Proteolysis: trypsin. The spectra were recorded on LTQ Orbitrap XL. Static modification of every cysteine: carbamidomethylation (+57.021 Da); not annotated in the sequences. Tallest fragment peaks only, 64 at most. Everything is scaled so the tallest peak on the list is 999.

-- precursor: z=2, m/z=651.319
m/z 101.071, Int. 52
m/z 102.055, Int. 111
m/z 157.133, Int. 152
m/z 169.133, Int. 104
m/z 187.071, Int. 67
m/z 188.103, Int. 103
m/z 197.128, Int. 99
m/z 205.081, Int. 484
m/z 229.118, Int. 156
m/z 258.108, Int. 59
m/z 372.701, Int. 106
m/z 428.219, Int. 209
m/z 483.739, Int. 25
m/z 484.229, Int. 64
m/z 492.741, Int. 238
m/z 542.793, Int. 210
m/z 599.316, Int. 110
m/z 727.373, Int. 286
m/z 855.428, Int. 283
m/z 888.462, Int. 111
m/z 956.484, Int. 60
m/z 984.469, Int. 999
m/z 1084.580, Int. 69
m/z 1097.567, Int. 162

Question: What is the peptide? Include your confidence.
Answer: AIREEQQEIDA - almost certain

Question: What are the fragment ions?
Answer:
| m/z | ion |
|---|---|
| 205.081 | y2 |
| 599.316 | b5 |
| 727.373 | b6 |
| 855.428 | b7 |
| 428.219 | b7^2 |
| 984.469 | b8 |
| 492.741 | b8^2 |
| 1097.567 | b9 |
| 187.071 | y2-18 |
| 483.739 | b8-18^2 |
| 484.229 | b8-17^2 |
| 157.133 | a2 |
| 956.484 | a8 |
| 229.118 | int ID |
| 258.108 | int EQ |
| 101.071 | Imm-Q |
| 102.055 | Imm-E |

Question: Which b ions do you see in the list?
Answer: b5, b6, b7, b8 and b9.

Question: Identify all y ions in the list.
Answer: y2.